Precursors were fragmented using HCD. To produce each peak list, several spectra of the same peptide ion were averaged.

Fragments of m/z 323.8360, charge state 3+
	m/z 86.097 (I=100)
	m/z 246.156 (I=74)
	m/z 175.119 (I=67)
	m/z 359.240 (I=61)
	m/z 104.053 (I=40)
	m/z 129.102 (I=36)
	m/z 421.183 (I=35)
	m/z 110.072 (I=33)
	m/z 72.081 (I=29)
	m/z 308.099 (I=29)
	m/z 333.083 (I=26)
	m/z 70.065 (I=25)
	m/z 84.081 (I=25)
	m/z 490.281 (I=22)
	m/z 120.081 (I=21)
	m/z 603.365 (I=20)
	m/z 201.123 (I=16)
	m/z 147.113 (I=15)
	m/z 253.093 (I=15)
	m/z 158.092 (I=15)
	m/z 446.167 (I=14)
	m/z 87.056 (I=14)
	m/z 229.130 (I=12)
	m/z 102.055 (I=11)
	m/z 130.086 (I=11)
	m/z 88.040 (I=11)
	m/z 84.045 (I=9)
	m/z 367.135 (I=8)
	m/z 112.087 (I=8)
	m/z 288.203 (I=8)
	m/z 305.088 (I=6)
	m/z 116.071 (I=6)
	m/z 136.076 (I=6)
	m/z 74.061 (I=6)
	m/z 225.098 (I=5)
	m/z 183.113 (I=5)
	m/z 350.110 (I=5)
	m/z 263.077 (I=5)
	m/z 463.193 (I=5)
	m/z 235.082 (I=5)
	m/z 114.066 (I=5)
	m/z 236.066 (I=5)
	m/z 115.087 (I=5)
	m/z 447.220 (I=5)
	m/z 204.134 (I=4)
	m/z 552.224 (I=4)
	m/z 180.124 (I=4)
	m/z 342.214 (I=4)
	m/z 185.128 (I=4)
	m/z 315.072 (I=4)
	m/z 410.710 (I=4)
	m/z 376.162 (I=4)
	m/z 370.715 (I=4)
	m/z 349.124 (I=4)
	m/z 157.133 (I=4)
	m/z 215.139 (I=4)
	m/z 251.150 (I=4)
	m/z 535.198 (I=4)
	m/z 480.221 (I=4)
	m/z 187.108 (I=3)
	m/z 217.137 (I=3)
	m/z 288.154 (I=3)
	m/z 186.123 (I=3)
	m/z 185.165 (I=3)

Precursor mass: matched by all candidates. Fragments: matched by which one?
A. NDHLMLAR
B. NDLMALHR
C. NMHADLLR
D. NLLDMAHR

Choose A, NDHLMLAR. The b and y ion matches total 9 for A, 2 for B, 2 for C and 1 for D.

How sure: 99%
Annotated peaks: 86.10: immonium L/I, 87.06: a1, 88.04: immonium D, 104.05: immonium M, 110.07: immonium H, 112.09: immonium R-NH3, 157.13: internal LA-CO, 158.09: y1-NH3, 175.12: y1, 180.12: y3^2+, 185.13: internal LA, 225.10: internal DH-CO, 229.13: y2-NH3, 246.16: y2, 251.15: internal HL, 253.09: internal DH, 342.21: y3-NH3, 349.12: b3-H2O, 350.11: b3-NH3, 359.24: y3, 367.14: b3, 370.72: y6^2+, 463.19: b4-NH3, 480.22: b4, 490.28: y4, 603.37: y5